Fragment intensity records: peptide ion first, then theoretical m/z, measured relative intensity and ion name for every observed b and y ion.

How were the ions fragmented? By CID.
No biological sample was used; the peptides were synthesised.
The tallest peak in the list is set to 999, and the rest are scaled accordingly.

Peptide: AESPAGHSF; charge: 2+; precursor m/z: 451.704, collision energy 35
{166.09, 16} = y1
{201.09, 491} = b2
{253.12, 33} = y2
{288.12, 311} = b3
{308.15, 147} = y6^2+
{351.66, 606} = y7^2+
{416.19, 33} = y8^2+
{456.21, 16} = b5
{518.24, 82} = y5
{615.29, 672} = y6
{702.32, 999} = y7
{737.32, 16} = b8

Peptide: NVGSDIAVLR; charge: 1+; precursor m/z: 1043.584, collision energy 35
{387.27, 20} = y3
{458.31, 40} = y4
{473.20, 20} = b5
{571.39, 999} = y5
{586.28, 10} = b6
{657.32, 20} = b7
{686.42, 30} = y6
{756.39, 50} = b8
{830.47, 40} = y8
{929.54, 50} = y9

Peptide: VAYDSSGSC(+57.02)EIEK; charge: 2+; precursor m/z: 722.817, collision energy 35
{276.16, 50} = y2
{334.18, 50} = b3
{389.24, 60} = y3
{449.20, 150} = b4
{498.72, 20} = y9^2+
{518.28, 130} = y4
{536.24, 70} = b5
{623.27, 90} = b6
{637.76, 999} = y11^2+
{673.28, 110} = y12^2+
{678.31, 160} = y5
{680.29, 70} = b7
{765.34, 180} = y6
{767.32, 40} = b8
{822.37, 559} = y7
{909.40, 450} = y8
{927.35, 30} = b9
{996.43, 539} = y9
{1056.39, 70} = b10
{1111.46, 420} = y10
{1169.48, 130} = b11
{1274.52, 240} = y11
{1298.52, 120} = b12
{1345.56, 20} = y12

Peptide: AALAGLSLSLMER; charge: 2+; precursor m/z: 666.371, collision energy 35
{256.17, 80} = b3
{304.16, 120} = y2
{327.20, 120} = b4
{384.22, 130} = b5
{418.22, 20} = y7^2+
{435.20, 410} = y3
{497.31, 480} = b6
{503.27, 10} = y9^2+
{538.79, 80} = y10^2+
{548.29, 440} = y4
{584.34, 230} = b7
{595.33, 420} = y11^2+
{630.85, 140} = y12^2+
{635.32, 949} = y5
{697.42, 260} = b8
{748.40, 500} = y6
{784.46, 230} = b9
{835.43, 999} = y7
{897.54, 150} = b10
{948.52, 200} = y8
{1005.54, 539} = y9
{1028.58, 140} = b11
{1076.58, 210} = y10
{1157.62, 100} = b12
{1189.66, 20} = y11

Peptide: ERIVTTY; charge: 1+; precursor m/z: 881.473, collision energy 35
{283.13, 10} = y2
{286.15, 80} = b2
{384.18, 10} = y3
{399.24, 40} = b3
{483.24, 30} = y4
{498.30, 60} = b4
{596.33, 10} = y5
{599.35, 60} = b5
{700.40, 340} = b6
{752.43, 999} = y6

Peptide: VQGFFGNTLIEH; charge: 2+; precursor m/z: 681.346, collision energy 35
{228.13, 190} = b2
{285.12, 100} = y2
{398.20, 50} = y3
{432.22, 120} = b4
{511.29, 70} = y4
{567.78, 100} = y10^2+
{579.29, 140} = b5
{612.34, 130} = y5
{631.81, 300} = y11^2+
{636.31, 120} = b6
{726.38, 70} = y6
{750.36, 30} = b7
{783.40, 400} = y7
{851.40, 20} = b8
{930.47, 579} = y8
{964.49, 40} = b9
{1077.54, 120} = y9
{1134.56, 999} = y10

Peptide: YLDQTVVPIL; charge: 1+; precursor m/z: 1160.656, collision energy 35
{342.24, 10} = y3
{392.18, 40} = b3
{441.31, 70} = y4
{520.24, 40} = b4
{540.38, 10} = y5
{621.29, 30} = b5
{641.42, 20} = y6
{720.36, 190} = b6
{769.48, 10} = y7
{819.42, 999} = b7
{916.48, 90} = b8
{1029.56, 310} = b9

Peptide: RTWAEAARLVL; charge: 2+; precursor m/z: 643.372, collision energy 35
{231.17, 20} = y2
{258.16, 20} = b2
{358.18, 30} = b6^2+
{393.70, 60} = b7^2+
{444.24, 40} = b3
{471.75, 689} = b8^2+
{500.36, 40} = y4
{514.80, 110} = y9^2+
{515.27, 130} = b4
{528.29, 300} = b9^2+
{565.32, 60} = y10^2+
{571.39, 40} = y5
{577.83, 999} = b10^2+
{715.35, 150} = b6
{771.47, 80} = y7
{786.39, 110} = b7
{842.51, 110} = y8
{1028.59, 190} = y9
{1129.64, 260} = y10

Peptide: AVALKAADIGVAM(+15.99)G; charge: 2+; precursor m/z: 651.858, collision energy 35
{223.07, 80} = y2
{242.15, 20} = b3
{294.11, 240} = y3
{355.23, 40} = b4
{393.18, 30} = y4
{450.20, 679} = y5
{455.77, 10} = b10^2+
{483.33, 40} = b5
{505.31, 20} = b11^2+
{531.29, 40} = y11^2+
{540.82, 100} = b12^2+
{554.37, 30} = b6
{563.29, 240} = y6
{566.81, 90} = y12^2+
{614.34, 390} = b13^2+
{625.40, 300} = b7
{678.31, 270} = y7
{740.43, 260} = b8
{749.35, 40} = y8
{820.39, 110} = y9
{853.51, 999} = b9
{910.54, 80} = b10
{948.48, 50} = y10
{1009.60, 420} = b11
{1061.57, 20} = y11
{1080.64, 220} = b12
{1132.60, 20} = y12

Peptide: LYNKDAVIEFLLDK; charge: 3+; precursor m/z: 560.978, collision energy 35
{244.66, 20} = y4^2+
{262.14, 170} = y2
{277.15, 80} = b2
{318.19, 40} = y5^2+
{353.18, 20} = b6^2+
{375.22, 230} = y3
{382.71, 60} = y6^2+
{391.20, 30} = b3
{402.72, 240} = b7^2+
{439.26, 579} = y7^2+
{459.26, 240} = b8^2+
{488.31, 240} = y4
{519.29, 40} = b4
{524.31, 509} = y9^2+
{597.31, 190} = b10^2+
{634.32, 20} = b5
{635.38, 719} = y5
{645.87, 50} = y11^2+
{653.86, 240} = b11^2+
{702.89, 709} = y12^2+
{705.36, 200} = b6
{710.40, 190} = b12^2+
{764.42, 989} = y6
{767.91, 130} = b13^2+
{784.42, 130} = y13^2+
{804.43, 999} = b7
{877.50, 500} = y7
{917.51, 150} = b8
{976.57, 10} = y8
{1046.55, 50} = b9
{1047.61, 20} = y9
{1193.62, 20} = b10
{1306.70, 10} = b11